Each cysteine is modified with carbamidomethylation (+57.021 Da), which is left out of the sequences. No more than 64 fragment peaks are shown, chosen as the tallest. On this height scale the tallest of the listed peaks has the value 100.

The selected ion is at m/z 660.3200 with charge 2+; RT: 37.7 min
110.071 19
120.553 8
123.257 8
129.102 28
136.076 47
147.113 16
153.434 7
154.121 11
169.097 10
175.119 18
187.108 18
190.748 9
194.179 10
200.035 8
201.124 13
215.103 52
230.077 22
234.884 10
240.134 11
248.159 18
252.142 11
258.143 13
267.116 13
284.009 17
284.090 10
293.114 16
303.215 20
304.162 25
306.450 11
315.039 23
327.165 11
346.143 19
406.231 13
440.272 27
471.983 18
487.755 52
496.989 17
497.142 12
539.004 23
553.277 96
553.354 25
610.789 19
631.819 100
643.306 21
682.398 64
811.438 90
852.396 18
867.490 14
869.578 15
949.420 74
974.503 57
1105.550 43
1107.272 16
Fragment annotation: 110.07 imm H | 129.10 y1-H2O | 136.08 imm Y | 147.11 y1 | 187.11 a2 | 215.10 b2 | 293.11 int YE | 303.22 y2 | 346.14 b3 | 440.27 y3 | 487.76 y7++ | 553.28 y8++ | 553.35 y4 | 610.79 y9++ | 682.40 y5 | 811.44 y6 | 974.50 y7 | 1105.55 y8
Proposed peptide: VDMYEEIHRK - 0.90
PTMs: none; Elemental formula: C57H90N16O18S; Calculated monoisotopic mass: 1318.6340 Da; Precursor error: -6.5 ppm; Matched intensity: 53%; Cleavages seen: 9 of 9; Protein's organism: Homo sapiens; Measured neutral mass: 1318.625 Da

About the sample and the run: This sample is of Homo sapiens origin. The fragmentation method was HCD.